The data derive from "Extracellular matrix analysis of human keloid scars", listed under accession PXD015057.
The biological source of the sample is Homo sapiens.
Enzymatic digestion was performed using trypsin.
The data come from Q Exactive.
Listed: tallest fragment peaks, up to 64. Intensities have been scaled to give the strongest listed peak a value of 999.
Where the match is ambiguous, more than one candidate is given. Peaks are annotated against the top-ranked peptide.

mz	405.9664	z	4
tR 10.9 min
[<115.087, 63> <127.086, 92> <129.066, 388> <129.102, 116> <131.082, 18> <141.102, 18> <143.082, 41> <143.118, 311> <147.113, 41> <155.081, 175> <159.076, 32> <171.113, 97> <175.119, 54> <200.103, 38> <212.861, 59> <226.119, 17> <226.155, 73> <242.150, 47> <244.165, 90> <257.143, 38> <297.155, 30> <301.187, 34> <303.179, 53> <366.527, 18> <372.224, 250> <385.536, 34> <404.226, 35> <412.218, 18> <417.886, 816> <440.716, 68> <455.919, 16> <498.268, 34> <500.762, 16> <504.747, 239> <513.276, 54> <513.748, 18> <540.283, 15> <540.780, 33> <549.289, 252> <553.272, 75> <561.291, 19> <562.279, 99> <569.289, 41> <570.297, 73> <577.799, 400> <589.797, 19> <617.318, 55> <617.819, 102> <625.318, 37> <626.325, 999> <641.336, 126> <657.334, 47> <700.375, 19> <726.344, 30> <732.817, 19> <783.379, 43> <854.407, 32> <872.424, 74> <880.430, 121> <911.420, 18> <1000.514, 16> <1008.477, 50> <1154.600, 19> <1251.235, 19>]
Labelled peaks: 115.087 [AA-CO internal] | 127.086 [PG-CO internal] | 129.066 [b2] | 129.102 [y1-H2O] | 143.082 [AA internal] | 143.118 [GL-CO internal] | 147.113 [y1] | 155.081 [PG internal] | 171.113 [GL internal] | 200.103 [b3] | 226.119 [AGP internal] | 226.155 [y2-H2O] | 242.150 [AGL internal] | 244.165 [y2] | 301.187 [y3] | 366.527 [y11 3+] | 372.224 [y4] | 385.536 [y12 3+] | 417.886 [y13 3+] | 498.268 [y16 3+] | 500.762 [y10 2+] | 540.283 [y11-H2O 2+] | 540.780 [y11-NH3 2+] | 549.289 [y11 2+] | 569.289 [y12-NH3 2+] | 577.799 [y12 2+] | 617.318 [y13-H2O 2+] | 617.819 [y13-NH3 2+] | 625.318 [b14 2+] | 626.325 [y13 2+] | 700.375 [y7] | 854.407 [y9-H2O] | 872.424 [y9] | 1000.514 [y10] | 1154.600 [y12]
Potential peptides:
1. GAAGLPGPKGDRGDAGPK [0.99]
Elemental formula: C68H113N23O23
Monoisotopic mass: 1619.8380 Da
Error: -0.9 ppm
Share of listed intensity explained: 76%
Cleavages seen: 12 of 17
Protein match: Collagen alpha-1(I) chain (COL1A1, P02452)
Species: Homo sapiens
Precursor neutral mass: 1619.836 Da